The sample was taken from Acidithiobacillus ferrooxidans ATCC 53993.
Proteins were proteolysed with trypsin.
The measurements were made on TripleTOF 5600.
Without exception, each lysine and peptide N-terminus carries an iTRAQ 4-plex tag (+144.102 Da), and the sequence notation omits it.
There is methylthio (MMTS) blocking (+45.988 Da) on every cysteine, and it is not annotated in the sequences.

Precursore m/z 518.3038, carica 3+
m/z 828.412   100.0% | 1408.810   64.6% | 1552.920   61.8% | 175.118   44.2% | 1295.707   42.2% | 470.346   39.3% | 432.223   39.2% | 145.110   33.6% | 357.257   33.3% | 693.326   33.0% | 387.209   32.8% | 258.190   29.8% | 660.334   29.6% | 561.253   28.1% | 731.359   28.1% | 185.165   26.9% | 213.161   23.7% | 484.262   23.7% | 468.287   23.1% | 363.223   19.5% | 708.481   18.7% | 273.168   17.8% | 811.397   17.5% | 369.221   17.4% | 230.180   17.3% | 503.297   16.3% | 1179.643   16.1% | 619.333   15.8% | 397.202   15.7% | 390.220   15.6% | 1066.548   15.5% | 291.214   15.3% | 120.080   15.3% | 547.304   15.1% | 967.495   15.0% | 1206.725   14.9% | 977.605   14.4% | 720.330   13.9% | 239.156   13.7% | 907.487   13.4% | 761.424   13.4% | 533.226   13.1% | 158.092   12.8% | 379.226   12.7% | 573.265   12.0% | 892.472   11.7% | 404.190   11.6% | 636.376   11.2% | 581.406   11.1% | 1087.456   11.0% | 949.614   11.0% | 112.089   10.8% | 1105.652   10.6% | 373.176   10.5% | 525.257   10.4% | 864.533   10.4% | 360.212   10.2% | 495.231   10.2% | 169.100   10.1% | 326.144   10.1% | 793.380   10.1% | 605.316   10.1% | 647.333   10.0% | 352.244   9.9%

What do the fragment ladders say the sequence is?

Precursor at m/z 518.3038 and 3+, hence neutral mass 1551.890 Da.

The y ladder begins at 19.018 (water plus a proton) and is read from the C-terminus:
y1 175.118: +156.100 = R
y 432.223: +257.105 = a gap (could be A + W, or E + Q, in either order)
y 561.253: +129.030 = E
y 660.334: +99.081 = V
y 731.359: +71.025 = A
y 828.412: +97.053 = P
Spacing between the final y ion and MH+: 724.48 = a gap of unknown composition

b series, reading in from the N-terminus, initial value a proton (1.007):
b1 258.190: +257.183 = L/I with the terminal +144.10
b2 357.257: +99.067 = V
b3 470.346: +113.089 = L/I

From b 470.346, y 828.412 and the neutral mass: 255.15 = a gap of unknown composition

These steps get as far as LVL(255.15 Da)PAVE(257.105 Da)R, leaving the gaps open. Read L as L or I.

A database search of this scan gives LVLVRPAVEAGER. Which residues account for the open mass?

255.15 Da is VR, whose residues add up to 255.170.
257.105 Da is AGE, whose residues add up to 257.101.
The peptide's calculated mass is 1551.922 Da.

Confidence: firm, 99%
Fragment matches: 158.09: y1-NH3; 175.12: y1; 258.19: b1; 357.26: b2; 397.20: internal PAVE; 432.22: y4; 470.35: b3; 561.25: y5; 660.33: y6; 708.48: b5-NH3; 731.36: y7; 811.40: y8-NH3; 828.41: y8; 967.50: y9-NH3; 1066.55: y10-NH3; 1179.64: y11-NH3; 1295.71: y12; 1552.92: parent